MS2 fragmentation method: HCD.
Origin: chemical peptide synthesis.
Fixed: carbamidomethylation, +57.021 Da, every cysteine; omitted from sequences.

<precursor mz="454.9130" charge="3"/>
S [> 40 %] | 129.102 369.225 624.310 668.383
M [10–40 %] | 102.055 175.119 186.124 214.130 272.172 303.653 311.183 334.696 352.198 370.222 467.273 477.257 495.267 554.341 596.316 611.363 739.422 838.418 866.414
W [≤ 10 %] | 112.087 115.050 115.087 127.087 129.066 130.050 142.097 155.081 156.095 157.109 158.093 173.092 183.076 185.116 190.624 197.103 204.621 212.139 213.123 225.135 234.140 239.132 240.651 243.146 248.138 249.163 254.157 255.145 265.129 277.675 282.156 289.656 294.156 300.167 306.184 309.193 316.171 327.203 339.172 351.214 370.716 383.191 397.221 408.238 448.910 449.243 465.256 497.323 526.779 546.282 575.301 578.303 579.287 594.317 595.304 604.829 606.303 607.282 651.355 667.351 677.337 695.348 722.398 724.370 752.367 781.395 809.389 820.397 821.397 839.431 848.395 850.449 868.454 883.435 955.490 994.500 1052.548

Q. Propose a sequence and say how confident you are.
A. {"RGPPSEAGGGKPPR": "high"}

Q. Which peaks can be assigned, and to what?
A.
* 102.055 = immonium E
* 112.087 = immonium R-NH3
* 115.050 = int. GG
* 127.087 = int. GP-CO
* 129.066 = int. AG
* 155.081 = int. GP
* 156.095 = b3²⁺
* 157.109 = y1-H2O
* 158.093 = y1-NH3
* 175.119 = y1
* 185.116 = y3²⁺
* 186.124 = int. GK
* 197.103 = b2-NH3
* 204.621 = b4²⁺
* 214.130 = b2
* 239.132 = b5-H2O²⁺
* 240.651 = y4-NH3²⁺
* 243.146 = int. GGK
* 248.138 = b5²⁺
* 249.163 = y4²⁺
* 255.145 = y2-NH3
* 272.172 = y2
* 277.675 = y5²⁺
* 294.156 = b3-NH3
* 300.167 = int. GGGK
* 303.653 = b6-H2O²⁺
* 306.184 = y6²⁺
* 311.183 = b3
* 334.696 = y7²⁺
* 339.172 = b7-H2O²⁺
* 351.214 = y3-H2O
* 352.198 = y3-NH3
* 369.225 = y3
* 408.238 = b4
* 448.910 = precursor-H2O³⁺
* 449.243 = precursor-H2O³⁺ 13C
* 467.273 = a5
* 477.257 = b5-H2O
* 495.267 = b5
* 497.323 = y4
* 526.779 = y11²⁺
* 546.282 = b12²⁺
* 554.341 = y5
* 575.301 = y12²⁺
* 595.304 = y13-NH3²⁺
* 596.316 = a6
* 606.303 = b6-H2O
* 607.282 = b6-NH3
* 611.363 = y6
* 624.310 = b6
* 651.355 = y7-NH3
* 667.351 = a7
* 668.383 = y7
* 677.337 = b7-H2O
* 695.348 = b7
* 722.398 = y8-NH3
* 724.370 = a8
* 739.422 = y8
* 752.367 = b8
* 781.395 = a9
* 809.389 = b9
* 838.418 = a10
* 848.395 = b10-H2O
* 850.449 = y9-H2O
* 866.414 = b10
* 955.490 = y10
* 994.500 = b11
* 1052.548 = y11